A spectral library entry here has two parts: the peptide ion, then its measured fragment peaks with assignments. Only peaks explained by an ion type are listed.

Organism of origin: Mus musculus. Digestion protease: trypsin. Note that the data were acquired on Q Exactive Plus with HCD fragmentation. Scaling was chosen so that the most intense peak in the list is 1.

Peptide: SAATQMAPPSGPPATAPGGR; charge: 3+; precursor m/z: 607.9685
mz=175.119 int=0.76 (y1)
mz=212.102 int=0.29 (b3-H2O)
mz=224.102 int=0.11 (internal-PSG-H2O)
mz=226.119 int=0.34 (internal-APG)
mz=230.112 int=0.22 (b3)
mz=242.113 int=0.10 (internal-PSG)
mz=313.149 int=0.12 (b4-H2O)
mz=339.165 int=0.20 (internal-PPSG)
mz=386.216 int=0.33 (y4)
mz=412.223 int=0.18 (y9++)
mz=457.246 int=0.11 (y5)
mz=558.294 int=0.27 (y6)
mz=581.299 int=0.38 (y13++)
mz=629.339 int=0.10 (y7)
mz=726.388 int=1.00 (y8)
mz=823.432 int=0.11 (y9)
mz=999.455 int=0.24 (b11)
mz=1064.547 int=0.21 (y12)
Probability: 0.99

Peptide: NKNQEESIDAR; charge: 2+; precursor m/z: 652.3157
mz=112.087 int=0.02 (R-NH3 immonium)
mz=175.119 int=0.08 (y1)
mz=225.134 int=0.07 (b2-H2O)
mz=226.119 int=0.32 (b2-NH3)
mz=229.129 int=0.02 (y2-NH3)
mz=243.110 int=0.02 (internal-NQ)
mz=243.145 int=0.21 (b2)
mz=246.156 int=1.00 (y2)
mz=339.176 int=0.05 (b3-H2O)
mz=340.163 int=0.10 (b3-NH3)
mz=344.155 int=0.02 (y3-NH3)
mz=357.188 int=0.09 (b3)
mz=361.184 int=0.07 (y3)
mz=468.218 int=0.02 (b4-NH3)
mz=474.268 int=0.03 (y4)
mz=485.247 int=0.02 (b4)
mz=561.300 int=0.16 (y5)
mz=586.781 int=0.02 (y10-NH3++)
mz=595.293 int=0.03 (y10++)
mz=614.285 int=0.02 (b5)
mz=643.802 int=0.06 (p-NH3++)
mz=690.342 int=0.20 (y6)
mz=801.370 int=0.02 (y7-H2O)
mz=819.383 int=0.21 (y7)
mz=929.427 int=0.08 (y8-H2O)
mz=930.418 int=0.07 (y8-NH3)
mz=947.444 int=0.32 (y8)
mz=1041.447 int=0.02 (b9-NH3)
mz=1044.456 int=0.09 (y9-NH3)
mz=1058.475 int=0.06 (b9)
mz=1061.486 int=0.62 (y9)
Probability: 0.99